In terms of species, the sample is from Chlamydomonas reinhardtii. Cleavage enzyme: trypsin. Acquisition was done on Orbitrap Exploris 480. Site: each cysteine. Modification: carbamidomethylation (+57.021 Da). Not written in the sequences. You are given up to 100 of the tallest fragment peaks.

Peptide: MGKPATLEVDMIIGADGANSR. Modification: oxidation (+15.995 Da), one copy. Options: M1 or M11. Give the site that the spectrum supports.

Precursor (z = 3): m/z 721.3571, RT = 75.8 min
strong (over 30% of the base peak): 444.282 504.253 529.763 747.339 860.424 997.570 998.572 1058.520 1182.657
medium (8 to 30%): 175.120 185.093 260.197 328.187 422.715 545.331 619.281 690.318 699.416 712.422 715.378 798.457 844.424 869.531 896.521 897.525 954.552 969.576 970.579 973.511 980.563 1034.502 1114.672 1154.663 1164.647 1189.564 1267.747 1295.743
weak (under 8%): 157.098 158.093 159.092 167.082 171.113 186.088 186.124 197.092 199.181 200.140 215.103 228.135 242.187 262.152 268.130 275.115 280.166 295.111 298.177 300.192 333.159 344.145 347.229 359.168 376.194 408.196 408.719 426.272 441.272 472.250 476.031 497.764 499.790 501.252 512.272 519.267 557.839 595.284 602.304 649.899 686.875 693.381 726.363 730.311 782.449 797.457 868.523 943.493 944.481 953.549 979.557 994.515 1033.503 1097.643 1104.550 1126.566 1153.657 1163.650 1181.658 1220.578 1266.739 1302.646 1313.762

What is seen for b(10)^2+ at 529.763, b(8) at 844.424 and b(10) at 1058.520 fits M1 and does not fit M11. The modification lies on M1, hence M(ox)GKPATLEVDMIIGADGANSR.

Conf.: almost certain
Explained peaks: 747.339 y(8), 860.424 y(9), 504.253 y(5), 529.763 b(10)^2+, 1058.520 b(10), 175.120 y(1), 690.318 y(7), 844.424 b(8), 422.715 b(8)^2+, 619.281 y(6), 1189.564 b(11), 973.511 y(10), 715.378 b(7), 1302.646 b(12), 167.082 b(3)^2+, 602.304 b(6), 171.113 IG internal, 215.103 VD internal, 595.284 b(11)^2+, 472.250 b(9)^2+, 344.145 EVD internal, 376.194 y(3), 1104.550 y(11), 359.168 y(3)-NH3, 333.159 b(3), 943.493 b(9), 730.311 y(8)-NH3, 512.272 PATLE internal, 186.124 GK internal, 262.152 y(2), 186.088 AN internal, 158.093 y(1)-NH3, 501.252 b(5)